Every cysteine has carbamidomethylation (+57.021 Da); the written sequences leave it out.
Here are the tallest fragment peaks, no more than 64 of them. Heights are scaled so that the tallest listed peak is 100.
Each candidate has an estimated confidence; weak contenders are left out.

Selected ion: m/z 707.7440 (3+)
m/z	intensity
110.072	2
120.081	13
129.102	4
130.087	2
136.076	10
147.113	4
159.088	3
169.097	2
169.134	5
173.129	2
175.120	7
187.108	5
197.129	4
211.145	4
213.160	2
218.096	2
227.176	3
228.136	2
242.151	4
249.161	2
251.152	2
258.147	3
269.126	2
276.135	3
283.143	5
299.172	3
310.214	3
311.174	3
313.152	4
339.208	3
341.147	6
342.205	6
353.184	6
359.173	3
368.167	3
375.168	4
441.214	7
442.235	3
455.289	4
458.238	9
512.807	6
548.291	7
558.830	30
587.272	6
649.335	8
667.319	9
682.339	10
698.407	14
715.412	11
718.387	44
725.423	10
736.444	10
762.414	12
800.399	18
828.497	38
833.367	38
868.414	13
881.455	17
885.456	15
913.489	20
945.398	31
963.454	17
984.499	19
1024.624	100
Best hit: LVELGCQLALPVIQQLAQK
Probability correct: 0.99
Lower-ranked matches: none found
Mods: only the fixed ones
Formula: C95H165N25O27S
Calculated mass: 2120.2027 Da
Error: +3.5 ppm
Matched intensity: 33%
Cleavages seen: 9 of 18
Protein's organism: Toxoplasma gondii
Neutral mass: 2120.210 Da
Annotated peaks:
y(1) 147.113
y(6) 715.412
y(7) 828.497
y(9) 1024.624
y(9)++ 512.807
b(2) 213.160
b(3) 342.205
b(4) 455.289
b(7) 800.399
b(8) 913.489
y(1)-H2O 129.102
y(1)-NH3 130.087
y(2)-NH3 258.147
int. LPV 310.214

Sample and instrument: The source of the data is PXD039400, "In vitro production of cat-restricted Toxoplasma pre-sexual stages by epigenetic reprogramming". The study covers Homo sapiens and Toxoplasma gondii RH. Digested with trypsin. Measurements were performed with Q Exactive HF as the instrument.